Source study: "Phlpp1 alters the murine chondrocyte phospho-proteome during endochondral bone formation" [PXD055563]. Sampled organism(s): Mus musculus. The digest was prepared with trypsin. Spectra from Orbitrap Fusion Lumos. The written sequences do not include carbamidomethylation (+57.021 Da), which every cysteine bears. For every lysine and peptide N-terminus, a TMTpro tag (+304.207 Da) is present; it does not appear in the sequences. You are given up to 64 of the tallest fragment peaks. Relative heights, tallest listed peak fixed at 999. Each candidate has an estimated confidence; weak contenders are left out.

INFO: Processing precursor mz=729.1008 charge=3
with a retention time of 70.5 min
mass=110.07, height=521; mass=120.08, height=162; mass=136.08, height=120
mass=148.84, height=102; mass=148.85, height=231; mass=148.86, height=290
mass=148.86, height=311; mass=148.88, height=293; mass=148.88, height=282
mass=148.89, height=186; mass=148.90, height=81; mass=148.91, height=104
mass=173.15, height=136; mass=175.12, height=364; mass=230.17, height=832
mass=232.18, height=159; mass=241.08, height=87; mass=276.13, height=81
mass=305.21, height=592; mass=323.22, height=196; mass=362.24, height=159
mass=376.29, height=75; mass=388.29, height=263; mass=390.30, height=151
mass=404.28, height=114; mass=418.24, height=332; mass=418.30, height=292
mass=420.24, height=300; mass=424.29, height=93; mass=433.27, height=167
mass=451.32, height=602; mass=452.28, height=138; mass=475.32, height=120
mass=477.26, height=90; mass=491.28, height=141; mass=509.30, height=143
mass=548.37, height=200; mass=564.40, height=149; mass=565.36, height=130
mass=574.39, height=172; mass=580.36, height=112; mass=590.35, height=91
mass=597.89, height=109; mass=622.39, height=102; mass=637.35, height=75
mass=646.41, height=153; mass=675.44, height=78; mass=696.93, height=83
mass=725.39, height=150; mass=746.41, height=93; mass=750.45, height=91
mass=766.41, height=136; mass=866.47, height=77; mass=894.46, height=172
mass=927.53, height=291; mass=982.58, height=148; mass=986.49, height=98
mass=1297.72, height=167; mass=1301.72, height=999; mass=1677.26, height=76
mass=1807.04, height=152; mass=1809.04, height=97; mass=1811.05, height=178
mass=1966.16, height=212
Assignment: GLVTSKPTLATM[Oxidation]SVR (prob. 90%)
Calculated mass: 2184.2797 Da | Backbone bonds with an ion: 8 of 14 | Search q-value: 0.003 | Species: Mus musculus | Residues the ladder does not order: S5-K6, L9-V14
Interpreted peaks:
175.12	y1
305.21	tag ion
362.24	b1
475.32	b2
574.39	b3
597.89	b6^2
646.41	b7^2
675.44	b4
696.93	b8^2
894.46	y8
927.53	y9-64
1807.04	b12-18